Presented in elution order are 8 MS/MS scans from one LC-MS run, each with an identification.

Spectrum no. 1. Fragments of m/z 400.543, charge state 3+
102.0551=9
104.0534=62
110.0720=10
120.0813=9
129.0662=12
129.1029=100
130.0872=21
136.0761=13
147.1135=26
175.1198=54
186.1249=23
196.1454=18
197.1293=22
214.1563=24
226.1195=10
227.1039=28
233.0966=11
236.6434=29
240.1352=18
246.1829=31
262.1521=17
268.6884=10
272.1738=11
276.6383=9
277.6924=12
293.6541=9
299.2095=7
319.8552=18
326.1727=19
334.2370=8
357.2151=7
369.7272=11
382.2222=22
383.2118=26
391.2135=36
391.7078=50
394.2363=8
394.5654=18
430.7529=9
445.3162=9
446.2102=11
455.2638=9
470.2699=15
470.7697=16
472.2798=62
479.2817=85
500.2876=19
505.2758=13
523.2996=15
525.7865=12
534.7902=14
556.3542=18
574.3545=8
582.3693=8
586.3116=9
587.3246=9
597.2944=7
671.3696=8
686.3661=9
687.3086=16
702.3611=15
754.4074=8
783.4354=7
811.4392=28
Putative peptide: MEKGPANPEVK (99%)
Interpreted peaks:
| m/z | ion |
|---|---|
| 129.1029 | y1-H2O |
| 104.0534 | imm. M |
| 472.2798 | y4 |
| 246.1829 | y2 |
| 236.6434 | y4^2 |
| 811.4392 | y8 |
| 147.1135 | y1 |
| 130.0872 | y1-NH3 |
| 326.1727 | internal PEV |
| 470.7697 | y9^2 iso1 |
| 470.2699 | y9^2 |
| 534.7902 | y10^2 |
| 525.7865 | y10-H2O^2 |
| 233.0966 | a2 |
| 446.2102 | b4 |
| 226.1195 | internal GPA |
| 102.0551 | imm. E |
| 754.4074 | y7 |
| 357.2151 | y3-H2O |

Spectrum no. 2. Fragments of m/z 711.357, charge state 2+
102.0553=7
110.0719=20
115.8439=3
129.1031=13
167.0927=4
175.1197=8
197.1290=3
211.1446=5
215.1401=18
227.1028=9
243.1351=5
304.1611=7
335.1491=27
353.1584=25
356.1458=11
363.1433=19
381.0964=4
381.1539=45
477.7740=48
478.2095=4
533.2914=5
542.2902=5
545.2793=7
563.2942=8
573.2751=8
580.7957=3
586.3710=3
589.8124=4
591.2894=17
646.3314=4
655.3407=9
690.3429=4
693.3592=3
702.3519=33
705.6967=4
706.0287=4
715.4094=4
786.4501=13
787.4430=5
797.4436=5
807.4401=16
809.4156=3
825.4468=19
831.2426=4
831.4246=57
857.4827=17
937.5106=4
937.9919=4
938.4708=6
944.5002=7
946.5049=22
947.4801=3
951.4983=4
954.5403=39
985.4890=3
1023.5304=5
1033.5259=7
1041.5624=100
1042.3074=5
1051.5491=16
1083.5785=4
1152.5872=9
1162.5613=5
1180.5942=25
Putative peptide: EGGHPIPLTSEER (99%)
Interpreted peaks:
| m/z | ion |
|---|---|
| 1041.5624 | y9 |
| 831.4246 | y7 |
| 381.1539 | b4 |
| 702.3519 | precursor-H2O^2 |
| 353.1584 | a4 |
| 110.0719 | imm. H |
| 363.1433 | b4-H2O |
| 215.1401 | internal LT |
| 591.2894 | b6 |
| 563.2942 | a6 |
| 573.2751 | b6-H2O |
| 175.1197 | y1 |
| 102.0553 | a1 |
| 944.5002 | y8 |
| 304.1611 | y2 |
| 211.1446 | internal PI |
| 589.8124 | y10^2 |
| 478.2095 | b5 |
| 197.1290 | internal LT-H2O |
Probably mixed in: EITERPVPEEPAAERPVSK, charge 3, m/z 712.05; its peaks: b2 243.1351, y5 586.3710, y6 715.4094, y7 786.4501, b7 825.4468, y8 857.4827, y9 954.5403, b9 1051.5491, y10 1083.5785, b10 1180.5942

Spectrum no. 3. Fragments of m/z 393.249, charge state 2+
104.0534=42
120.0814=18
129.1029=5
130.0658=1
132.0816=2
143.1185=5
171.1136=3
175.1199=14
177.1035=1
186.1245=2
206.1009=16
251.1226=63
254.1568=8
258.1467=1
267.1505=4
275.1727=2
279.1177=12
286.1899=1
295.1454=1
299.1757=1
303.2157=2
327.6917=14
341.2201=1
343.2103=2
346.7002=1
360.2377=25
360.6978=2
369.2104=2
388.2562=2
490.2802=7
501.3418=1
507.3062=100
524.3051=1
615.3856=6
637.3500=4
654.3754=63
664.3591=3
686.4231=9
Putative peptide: VANLLQK (90%)
Interpreted peaks:
| m/z | ion |
|---|---|
| 686.4231 | y6 |
| 615.3856 | y5 |
| 143.1185 | a2 |
| 129.1029 | y1-H2O |
| 171.1136 | b2 |
| 388.2562 | y3 |
| 275.1727 | y2 |
| 501.3418 | y4 |
| 258.1467 | y2-NH3 |

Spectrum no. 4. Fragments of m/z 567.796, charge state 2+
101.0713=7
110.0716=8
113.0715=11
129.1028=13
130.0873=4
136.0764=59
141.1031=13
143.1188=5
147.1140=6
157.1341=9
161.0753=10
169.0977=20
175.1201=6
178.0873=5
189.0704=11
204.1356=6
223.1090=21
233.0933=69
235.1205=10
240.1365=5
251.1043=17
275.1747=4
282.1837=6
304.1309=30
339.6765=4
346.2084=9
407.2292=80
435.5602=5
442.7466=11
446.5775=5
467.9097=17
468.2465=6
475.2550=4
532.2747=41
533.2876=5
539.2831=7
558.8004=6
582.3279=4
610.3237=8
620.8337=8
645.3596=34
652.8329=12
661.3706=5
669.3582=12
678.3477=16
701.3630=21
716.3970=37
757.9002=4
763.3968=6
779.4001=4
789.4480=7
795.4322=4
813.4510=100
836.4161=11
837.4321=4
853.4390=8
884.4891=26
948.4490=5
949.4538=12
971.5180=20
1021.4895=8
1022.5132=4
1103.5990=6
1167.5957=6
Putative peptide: YSAPALGEAAGK (99%)
Interpreted peaks:
| m/z | ion |
|---|---|
| 813.4510 | y9 |
| 407.2292 | y9^2 |
| 233.0933 | b2-H2O |
| 136.0764 | imm. Y |
| 532.2747 | y6 |
| 716.3970 | y8 |
| 645.3596 | y7 |
| 304.1309 | b3-H2O |
| 884.4891 | y10 |
| 223.1090 | a2 |
| 169.0977 | internal AP |
| 971.5180 | y11 |
| 251.1043 | b2 |
| 129.1028 | y1-H2O |
| 141.1031 | internal AP-CO |
| 442.7466 | y10^2 |
| 346.2084 | y4 |
| 539.2831 | internal PALGEA |
| 282.1837 | internal PAL |
| 147.1140 | y1 |
| 204.1356 | y2 |
| 468.2465 | internal PALGE |
| 240.1365 | internal APA |
| 475.2550 | y5 |
| 275.1747 | y3 |
| 130.0873 | y1-NH3 |

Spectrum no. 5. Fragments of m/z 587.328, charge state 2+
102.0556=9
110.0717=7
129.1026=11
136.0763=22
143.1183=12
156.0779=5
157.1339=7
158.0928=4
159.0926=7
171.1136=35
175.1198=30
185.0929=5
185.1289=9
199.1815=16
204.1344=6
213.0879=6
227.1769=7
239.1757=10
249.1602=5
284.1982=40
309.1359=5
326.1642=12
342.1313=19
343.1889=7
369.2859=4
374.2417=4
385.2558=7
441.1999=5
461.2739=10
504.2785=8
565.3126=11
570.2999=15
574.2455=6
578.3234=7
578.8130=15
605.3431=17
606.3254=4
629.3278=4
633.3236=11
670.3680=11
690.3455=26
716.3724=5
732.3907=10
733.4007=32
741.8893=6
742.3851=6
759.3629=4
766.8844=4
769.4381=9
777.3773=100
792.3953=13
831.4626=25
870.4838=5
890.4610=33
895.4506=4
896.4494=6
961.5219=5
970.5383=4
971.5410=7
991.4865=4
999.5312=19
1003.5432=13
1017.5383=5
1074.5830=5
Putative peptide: VALISGGDSGIGK (99%)
Interpreted peaks:
| m/z | ion |
|---|---|
| 777.3773 | y9 |
| 284.1982 | b3 |
| 171.1136 | b2 |
| 890.4610 | y10 |
| 690.3455 | y8 |
| 199.1815 | internal LI-CO |
| 578.8130 | precursor-NH3^2 |
| 1003.5432 | y11 |
| 143.1183 | a2 |
| 129.1026 | y1-H2O |
| 633.3236 | y7 |
| 461.2739 | y5 |
| 185.1289 | internal AL |
| 157.1339 | internal AL-CO |
| 227.1769 | internal LI |
| 578.3234 | precursor-H2O^2 |
| 204.1344 | y2 |
| 1074.5830 | y12 |
| 374.2417 | y4 |
| 759.3629 | y9-H2O |
Probably mixed in: WRVVEVTER, charge 2, m/z 587.33; its peaks: y1 175.1198, b2 343.1889, y4 504.2785, b5 670.3680, y6 732.3907, b6 769.4381, y7 831.4626, b7 870.4838, b8 999.5312

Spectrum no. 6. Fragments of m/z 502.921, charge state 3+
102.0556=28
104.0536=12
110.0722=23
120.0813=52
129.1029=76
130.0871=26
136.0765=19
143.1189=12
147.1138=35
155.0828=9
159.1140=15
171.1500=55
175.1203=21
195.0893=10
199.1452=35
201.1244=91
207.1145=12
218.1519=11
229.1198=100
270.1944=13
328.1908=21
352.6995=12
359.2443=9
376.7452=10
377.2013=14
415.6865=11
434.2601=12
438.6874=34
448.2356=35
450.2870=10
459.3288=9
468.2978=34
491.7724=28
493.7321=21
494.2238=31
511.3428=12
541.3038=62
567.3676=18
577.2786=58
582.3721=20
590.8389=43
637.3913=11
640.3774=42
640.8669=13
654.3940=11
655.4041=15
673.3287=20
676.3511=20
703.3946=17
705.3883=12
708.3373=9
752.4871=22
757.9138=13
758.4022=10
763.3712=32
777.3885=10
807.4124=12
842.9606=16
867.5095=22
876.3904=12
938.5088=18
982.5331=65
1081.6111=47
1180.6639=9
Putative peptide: MKDLNAASVEAAMR (90%)
Interpreted peaks:
| m/z | ion |
|---|---|
| 577.2786 | y5 |
| 448.2356 | y4 |
| 763.3712 | y7 |
| 102.0556 | imm. E |
| 175.1203 | y1 |
| 673.3287 | b6 |
| 676.3511 | y6 |
| 377.2013 | y3 |
| 104.0536 | imm. M |
Probably mixed in: RLPTVSFEDKLAK, charge 3, m/z 501.96; its peaks: y1 147.1138, y2 218.1519, b2 270.1944, y4 459.3288, b4 468.2978, b5 567.3676, b6 654.3940

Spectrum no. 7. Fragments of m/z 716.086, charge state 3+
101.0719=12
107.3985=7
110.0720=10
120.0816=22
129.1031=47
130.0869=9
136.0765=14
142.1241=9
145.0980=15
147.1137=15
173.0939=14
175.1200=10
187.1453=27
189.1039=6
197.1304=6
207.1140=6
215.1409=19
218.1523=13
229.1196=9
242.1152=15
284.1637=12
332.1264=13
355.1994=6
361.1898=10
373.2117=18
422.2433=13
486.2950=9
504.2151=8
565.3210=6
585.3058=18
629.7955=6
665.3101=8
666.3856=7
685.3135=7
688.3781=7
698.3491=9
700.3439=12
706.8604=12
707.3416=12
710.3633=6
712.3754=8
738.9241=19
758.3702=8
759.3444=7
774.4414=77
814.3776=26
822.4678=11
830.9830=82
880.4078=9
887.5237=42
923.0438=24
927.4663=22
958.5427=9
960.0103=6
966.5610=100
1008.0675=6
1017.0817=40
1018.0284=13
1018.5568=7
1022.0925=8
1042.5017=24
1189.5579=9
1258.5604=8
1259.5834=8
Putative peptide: ITSALIATNLLLNKDRFSR (99%)
Interpreted peaks:
| m/z | ion |
|---|---|
| 966.5610 | y17^2 |
| 830.9830 | y14^2 |
| 774.4414 | y13^2 |
| 887.5237 | y15^2 |
| 1017.0817 | y18^2 |
| 187.1453 | a2 |
| 923.0438 | y16^2 |
| 120.0816 | imm. F |
| 215.1409 | b2 |
| 738.9241 | y12^2 |
| 373.2117 | b4 |
| 145.0980 | internal AT-CO |
| 173.0939 | internal AT |
| 284.1637 | b3-H2O |
| 822.4678 | y14-NH3^2 |
| 175.1200 | y1 |
| 486.2950 | b5 |
| 1018.5568 | y8-NH3 |
| 355.1994 | b4-H2O |
| 565.3210 | y4 |
| 197.1304 | b2-H2O |

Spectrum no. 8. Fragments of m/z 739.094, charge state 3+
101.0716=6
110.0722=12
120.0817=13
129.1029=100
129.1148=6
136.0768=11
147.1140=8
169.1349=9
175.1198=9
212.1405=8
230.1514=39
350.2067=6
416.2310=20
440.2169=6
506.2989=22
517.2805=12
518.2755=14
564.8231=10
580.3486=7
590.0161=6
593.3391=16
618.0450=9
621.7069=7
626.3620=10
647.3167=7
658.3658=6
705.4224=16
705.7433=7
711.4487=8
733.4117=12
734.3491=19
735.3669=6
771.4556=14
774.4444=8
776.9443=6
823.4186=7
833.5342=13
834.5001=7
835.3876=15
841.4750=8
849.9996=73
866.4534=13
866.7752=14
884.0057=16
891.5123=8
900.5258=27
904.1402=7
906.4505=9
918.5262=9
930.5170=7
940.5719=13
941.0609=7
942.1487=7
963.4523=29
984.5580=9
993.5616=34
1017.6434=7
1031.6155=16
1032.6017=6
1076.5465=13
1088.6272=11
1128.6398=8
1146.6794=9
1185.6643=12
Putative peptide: TKWTPNDLLEALKAKPYVK (99%)
Interpreted peaks:
| m/z | ion |
|---|---|
| 129.1029 | y1-H2O |
| 849.9996 | y15^2 |
| 230.1514 | b2 |
| 993.5616 | y17^2 |
| 900.5258 | y16^2 |
| 506.2989 | y4 |
| 416.2310 | b3 |
| 705.4224 | y6 |
| 833.5342 | y7 |
| 733.4117 | precursor-NH3^3 |
| 517.2805 | b4 |
| 136.0768 | imm. Y |
| 1146.6794 | y10 |
| 984.5580 | y17-H2O^2 |
| 841.4750 | y15-NH3^2 |
| 891.5123 | y16-H2O^2 |
| 147.1140 | y1 |
| 212.1405 | b2-H2O |
| 1017.6434 | y9 |
| 440.2169 | internal PNDL |
Probably mixed in: PVTLVKERFPSKVGEVILGATSEQGGTR, charge 4, m/z 739.67; its peaks: y1 175.1198, y6 647.3167, y7 734.3491, y10 963.4523, y11 1076.5465

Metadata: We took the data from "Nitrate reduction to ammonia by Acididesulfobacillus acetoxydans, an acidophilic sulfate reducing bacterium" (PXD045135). Biological source: Acididesulfobacillus acetoxydans. Sample details: strain: DSM 29876; material: cells; medium: anoxic basal medium with glycerol and yeast extract; time: mid-exponential phase; treatment: sulfate as electron acceptor (20 mM sulfate). The protease here was trypsin. Measured on Orbitrap Exploris 480 (HCD).